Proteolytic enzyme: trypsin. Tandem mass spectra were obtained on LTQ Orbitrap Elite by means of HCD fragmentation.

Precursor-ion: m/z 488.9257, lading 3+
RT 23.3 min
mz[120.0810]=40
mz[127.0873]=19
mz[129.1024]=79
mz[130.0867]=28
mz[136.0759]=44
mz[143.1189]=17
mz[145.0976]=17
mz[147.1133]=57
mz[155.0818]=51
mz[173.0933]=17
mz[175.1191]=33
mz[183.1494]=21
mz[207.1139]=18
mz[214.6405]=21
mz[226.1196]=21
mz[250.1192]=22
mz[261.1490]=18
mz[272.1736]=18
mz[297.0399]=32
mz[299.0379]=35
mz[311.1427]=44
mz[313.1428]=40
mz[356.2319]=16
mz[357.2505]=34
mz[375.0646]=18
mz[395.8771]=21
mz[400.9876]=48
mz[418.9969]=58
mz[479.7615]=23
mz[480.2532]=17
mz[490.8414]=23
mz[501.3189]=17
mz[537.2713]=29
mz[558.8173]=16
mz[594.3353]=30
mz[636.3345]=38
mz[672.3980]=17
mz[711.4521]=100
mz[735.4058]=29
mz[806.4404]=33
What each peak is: 147.11 [y1] | 806.44 [y7] | 558.82 [y10^2+] | 594.34 [y11^2+] | 129.10 [y1-H2O] | 130.09 [y1-NH3] | 250.12 [a2] | 136.08 [imm(Y)]
Best candidate: NYAGRPTALTLC(cam)K (probable)
Mods: carbamidomethylation on C12
Calculated mass: 1463.7555 Da
Mass error: -0.1 ppm
Matched intensity: 25%
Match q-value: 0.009
Measured neutral mass: 1463.755 Da